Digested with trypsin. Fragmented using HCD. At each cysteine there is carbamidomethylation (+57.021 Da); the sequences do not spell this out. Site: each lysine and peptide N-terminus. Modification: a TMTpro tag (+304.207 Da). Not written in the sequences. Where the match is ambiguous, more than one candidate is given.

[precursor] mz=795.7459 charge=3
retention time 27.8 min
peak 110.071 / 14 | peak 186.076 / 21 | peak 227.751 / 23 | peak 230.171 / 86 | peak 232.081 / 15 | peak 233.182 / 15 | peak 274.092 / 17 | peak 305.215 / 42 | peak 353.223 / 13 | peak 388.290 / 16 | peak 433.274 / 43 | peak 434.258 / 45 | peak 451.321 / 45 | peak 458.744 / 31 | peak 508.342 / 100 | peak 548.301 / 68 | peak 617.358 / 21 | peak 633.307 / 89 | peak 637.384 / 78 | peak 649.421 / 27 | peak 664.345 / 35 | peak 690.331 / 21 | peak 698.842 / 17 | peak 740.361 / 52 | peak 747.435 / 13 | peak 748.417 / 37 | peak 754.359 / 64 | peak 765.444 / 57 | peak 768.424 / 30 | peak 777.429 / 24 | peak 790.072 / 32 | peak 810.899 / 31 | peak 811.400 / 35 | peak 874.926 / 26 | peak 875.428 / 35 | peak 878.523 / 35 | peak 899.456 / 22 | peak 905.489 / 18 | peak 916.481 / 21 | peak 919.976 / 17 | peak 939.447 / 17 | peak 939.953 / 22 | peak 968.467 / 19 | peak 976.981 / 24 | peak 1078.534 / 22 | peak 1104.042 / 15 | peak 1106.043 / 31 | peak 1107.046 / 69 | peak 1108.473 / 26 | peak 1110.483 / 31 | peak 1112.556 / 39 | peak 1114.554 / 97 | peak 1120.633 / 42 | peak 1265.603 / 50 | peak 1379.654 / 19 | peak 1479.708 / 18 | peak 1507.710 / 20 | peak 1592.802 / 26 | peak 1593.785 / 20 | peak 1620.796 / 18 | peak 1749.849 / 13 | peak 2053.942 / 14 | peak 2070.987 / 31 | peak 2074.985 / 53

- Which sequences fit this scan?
  ENPRN(deam)FSDNQLQEGK
Certainty: 0.98
Alternatives: none

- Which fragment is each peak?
  y(1) = 451.32 | y(2) = 508.34 | y(3) = 637.38 | y(4) = 765.44 | y(5) = 878.52 | y(7) = 1120.63 | b(1) = 434.26 | b(2) = 548.30 | b(5) = 916.48 | b(5)++ = 458.74 | b(8) = 1265.60 | b(8)++ = 633.31 | b(9) = 1379.65 | b(9)++ = 690.33 | b(10) = 1507.71 | b(10)++ = 754.36 | b(11) = 1620.80 | b(11)++ = 810.90 | b(12)++ = 874.93 | b(13)++ = 939.45 | y(4)-H2O = 747.44 | y(4)-NH3 = 748.42 | b(5)-NH3 = 899.46 | a(3) = 617.36 | a(10) = 1479.71 | a(11) = 1592.80 | precursor-NH3+++ = 790.07 | tag ion = 305.22 | b(11)++ isotope = 811.40 | b(12)++ isotope = 875.43 | b(13)++ isotope = 939.95